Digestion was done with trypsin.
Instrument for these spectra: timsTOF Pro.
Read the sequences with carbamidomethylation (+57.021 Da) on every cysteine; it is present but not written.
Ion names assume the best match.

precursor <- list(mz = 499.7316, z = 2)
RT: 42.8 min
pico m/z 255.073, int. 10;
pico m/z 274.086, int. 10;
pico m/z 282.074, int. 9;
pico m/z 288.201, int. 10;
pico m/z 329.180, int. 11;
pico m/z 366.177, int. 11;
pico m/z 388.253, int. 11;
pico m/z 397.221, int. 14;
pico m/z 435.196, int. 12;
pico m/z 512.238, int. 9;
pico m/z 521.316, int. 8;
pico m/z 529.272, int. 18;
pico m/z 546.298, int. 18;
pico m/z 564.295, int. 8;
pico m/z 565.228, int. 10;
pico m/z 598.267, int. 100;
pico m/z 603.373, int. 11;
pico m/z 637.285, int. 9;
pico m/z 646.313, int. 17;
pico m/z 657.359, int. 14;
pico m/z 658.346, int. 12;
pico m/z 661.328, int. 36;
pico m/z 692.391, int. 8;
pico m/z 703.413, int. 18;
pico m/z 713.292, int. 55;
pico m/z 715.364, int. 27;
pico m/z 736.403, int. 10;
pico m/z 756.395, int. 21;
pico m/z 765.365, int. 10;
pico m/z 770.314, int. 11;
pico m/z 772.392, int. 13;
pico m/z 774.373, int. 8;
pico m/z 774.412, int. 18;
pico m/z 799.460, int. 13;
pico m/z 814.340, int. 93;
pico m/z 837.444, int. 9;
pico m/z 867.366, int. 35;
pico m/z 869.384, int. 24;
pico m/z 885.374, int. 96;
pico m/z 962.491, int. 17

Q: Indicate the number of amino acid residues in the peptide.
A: Residues: 8.

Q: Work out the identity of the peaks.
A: y3 +MER (435.196); y4 +Y (598.267); y5 +D (713.292); y6 +T (814.340); y7 +A (885.374); y7-H2O (867.366)

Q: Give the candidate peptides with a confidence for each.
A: IATDYMER [secure]

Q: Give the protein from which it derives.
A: Uncharacterized membrane protein C20F10.07 (SPBC20F10.07, O42976), residues 739 to 746.

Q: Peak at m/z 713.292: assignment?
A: Peak at m/z 713.292, assigned y5: the last 5 residues (DYMER), charge 1+.